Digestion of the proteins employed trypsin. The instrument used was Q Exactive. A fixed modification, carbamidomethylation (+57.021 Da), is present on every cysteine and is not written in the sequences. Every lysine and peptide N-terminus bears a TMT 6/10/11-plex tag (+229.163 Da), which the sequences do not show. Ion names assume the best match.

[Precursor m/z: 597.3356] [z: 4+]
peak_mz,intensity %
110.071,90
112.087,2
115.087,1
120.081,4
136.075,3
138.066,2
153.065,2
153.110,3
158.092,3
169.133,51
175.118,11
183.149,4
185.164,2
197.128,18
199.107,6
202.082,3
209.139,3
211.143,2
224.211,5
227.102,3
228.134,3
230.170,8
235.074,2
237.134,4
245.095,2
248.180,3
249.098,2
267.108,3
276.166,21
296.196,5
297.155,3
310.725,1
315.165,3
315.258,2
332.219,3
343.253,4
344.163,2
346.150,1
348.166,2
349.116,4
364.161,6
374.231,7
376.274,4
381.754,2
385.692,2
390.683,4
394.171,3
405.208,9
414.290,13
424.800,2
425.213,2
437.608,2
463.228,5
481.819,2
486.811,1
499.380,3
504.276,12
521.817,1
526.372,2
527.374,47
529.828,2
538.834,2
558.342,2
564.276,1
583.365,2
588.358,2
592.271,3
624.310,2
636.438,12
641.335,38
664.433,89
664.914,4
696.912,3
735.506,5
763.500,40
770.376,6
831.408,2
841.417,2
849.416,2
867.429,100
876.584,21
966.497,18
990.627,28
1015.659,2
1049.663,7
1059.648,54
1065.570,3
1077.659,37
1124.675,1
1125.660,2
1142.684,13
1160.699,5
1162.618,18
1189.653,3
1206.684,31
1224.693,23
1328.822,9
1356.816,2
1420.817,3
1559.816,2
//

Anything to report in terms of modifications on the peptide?
Yes, as follows: oxidation on M9.

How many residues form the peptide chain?
The peptide has 19 residues.

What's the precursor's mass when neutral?
By the relation M = (m/z − 1.00728) × 4, M is 2385.313 Da.

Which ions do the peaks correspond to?
- 175.118: y1
- 276.166: y2
- 405.208: y3
- 504.276: y4
- 641.335: y5
- 770.376: y6
- 385.692: y6^2
- 867.429: y7
- 966.497: y8
- 1065.570: y9
- 1162.618: y10
- 343.253: b1
- 414.290: b2
- 527.374: b3
- 664.433: b4
- 763.500: b5
- 876.584: b6
- 990.627: b7
- 1077.659: b8
- 1224.693: b9
- 1420.817: b11
- 158.092: y1-17
- 624.310: y5-17
- 849.416: y7-18
- 425.213: y7-18^2
- 1559.816: y14-64
- 486.811: b7-18^2
- 1059.648: b8-18
- 1160.699: b9-64
- 1206.684: b9-18
- 1356.816: b11-64
- 315.258: a1
- 499.380: a3
- 636.438: a4
- 735.506: a5
- 1049.663: a8
- 169.133: int(PV-28)
- 197.128: int(PV)
- 199.107: int(PE-28)
- 202.082: int(NS)
- 209.139: int(HV-28)
- 227.102: int(PE)
- 228.134: int(LN)
- 235.074: int(SM[+15.9949])
- 237.134: int(HV)
- 245.095: int(M[+15.9949]P)
- 249.098: int(EH-18)
- 267.108: int(EH)
- 296.196: int(PVV)
- 297.155: int(LNS-18)
- 315.165: int(LNS)
- 344.163: int(M[+15.9949]PV)
- 346.150: int(PEH-18)
- 349.116: int(NSM[+15.9949])
- 364.161: int(PEH)
- 463.228: int(VPEH)
- 592.271: int(PEHVE)
- 110.071: immonium H
- 112.087: immonium R-17
- 230.170: whole tag

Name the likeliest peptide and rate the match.
LALHVLNSM[+15.9949]PVVPEHVETR
Confidence: very strong, 99%

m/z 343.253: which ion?
The m/z 343.253 peak is b1, meaning the first residue (L), charge 1+.